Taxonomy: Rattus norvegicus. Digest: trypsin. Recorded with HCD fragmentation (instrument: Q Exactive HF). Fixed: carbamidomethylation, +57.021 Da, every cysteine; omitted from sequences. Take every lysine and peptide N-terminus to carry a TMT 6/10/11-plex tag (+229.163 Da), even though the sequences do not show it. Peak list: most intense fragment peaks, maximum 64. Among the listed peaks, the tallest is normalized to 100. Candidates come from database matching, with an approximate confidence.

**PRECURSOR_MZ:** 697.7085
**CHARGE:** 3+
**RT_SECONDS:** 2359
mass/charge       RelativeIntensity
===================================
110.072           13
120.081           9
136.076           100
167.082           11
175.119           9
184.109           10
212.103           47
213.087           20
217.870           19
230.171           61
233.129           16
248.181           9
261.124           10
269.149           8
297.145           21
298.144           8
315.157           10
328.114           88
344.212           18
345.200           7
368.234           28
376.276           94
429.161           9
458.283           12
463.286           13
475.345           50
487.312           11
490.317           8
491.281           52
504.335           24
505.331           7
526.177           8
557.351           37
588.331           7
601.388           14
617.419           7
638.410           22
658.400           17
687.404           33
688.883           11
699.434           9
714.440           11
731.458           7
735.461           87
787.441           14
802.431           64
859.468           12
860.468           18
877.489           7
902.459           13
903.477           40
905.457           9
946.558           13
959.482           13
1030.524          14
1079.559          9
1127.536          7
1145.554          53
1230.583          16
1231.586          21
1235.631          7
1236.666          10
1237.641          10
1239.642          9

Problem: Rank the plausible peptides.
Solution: DLVTEDGADPNPYVK, 0.99

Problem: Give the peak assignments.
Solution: 136.076 -> Y immonium, 184.109 -> PN-CO internal, 212.103 -> PN internal, 213.087 -> DP internal, 230.171 -> cleaved tag, 233.129 -> PY-CO internal, 261.124 -> PY internal, 345.200 -> b_1, 368.234 -> y_4++, 376.276 -> y_1, 458.283 -> b_2, 475.345 -> y_2, 557.351 -> b_3, 638.410 -> y_3, 658.400 -> b_4, 735.461 -> y_4, 787.441 -> b_5, 902.459 -> b_6, 946.558 -> y_6, 959.482 -> b_7, 1030.524 -> b_8, 1127.536 -> b_9-H2O, 1145.554 -> b_9

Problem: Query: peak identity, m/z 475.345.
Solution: The peak at m/z 475.345 is y_2: the last 2 residues (VK), charge 1+.

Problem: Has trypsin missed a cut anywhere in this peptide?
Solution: Zero missed sites.

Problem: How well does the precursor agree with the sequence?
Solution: The calculated m/z is 697.7052, so the error is +4.7 ppm.